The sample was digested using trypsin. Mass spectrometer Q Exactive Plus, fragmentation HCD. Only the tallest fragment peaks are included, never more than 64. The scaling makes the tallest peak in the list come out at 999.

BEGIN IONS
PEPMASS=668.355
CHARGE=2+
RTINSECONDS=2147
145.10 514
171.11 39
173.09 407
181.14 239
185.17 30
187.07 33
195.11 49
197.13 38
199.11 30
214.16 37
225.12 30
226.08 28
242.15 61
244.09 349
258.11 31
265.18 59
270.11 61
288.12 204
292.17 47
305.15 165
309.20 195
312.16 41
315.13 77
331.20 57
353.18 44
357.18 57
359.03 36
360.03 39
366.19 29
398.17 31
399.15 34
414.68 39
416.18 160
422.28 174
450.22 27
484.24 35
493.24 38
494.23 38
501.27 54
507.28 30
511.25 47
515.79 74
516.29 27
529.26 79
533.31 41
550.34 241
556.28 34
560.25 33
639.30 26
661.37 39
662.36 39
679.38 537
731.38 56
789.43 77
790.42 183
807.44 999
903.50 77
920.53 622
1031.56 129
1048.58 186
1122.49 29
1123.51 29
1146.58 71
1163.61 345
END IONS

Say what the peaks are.
y(1) 181.14, y(2) 309.20, y(3) 422.28, y(4) 550.34, y(5) 679.38, y(6) 807.44, y(7) 920.53, y(8) 1048.58, y(9) 1163.61, b(2) 173.09, b(3) 288.12, b(4) 416.18, b(5) 529.26, y(2)-17 292.17, y(4)-17 533.31, y(5)-18 661.37, y(5)-17 662.36, y(6)-18 789.43, y(6)-17 790.42, y(7)-17 903.50, y(8)-17 1031.56, y(8)-18^2 515.79, y(8)-17^2 516.29, y(9)-17 1146.58, b(3)-18 270.11, b(4)-18 398.17, b(4)-17 399.15, b(5)-18 511.25, a(2) 145.10, a(5) 501.27, internal-AD 187.07, internal-QL-28 214.16, internal-QL 242.15, internal-DQ 244.09, internal-QE 258.11, internal-ADQ 315.13, internal-DQL 357.18

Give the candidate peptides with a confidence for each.
TADQLQEQLQR[Label:13C(6)], probability 0.99

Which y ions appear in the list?
y1, y2, y3, y4, y5, y6, y7, y8 and y9.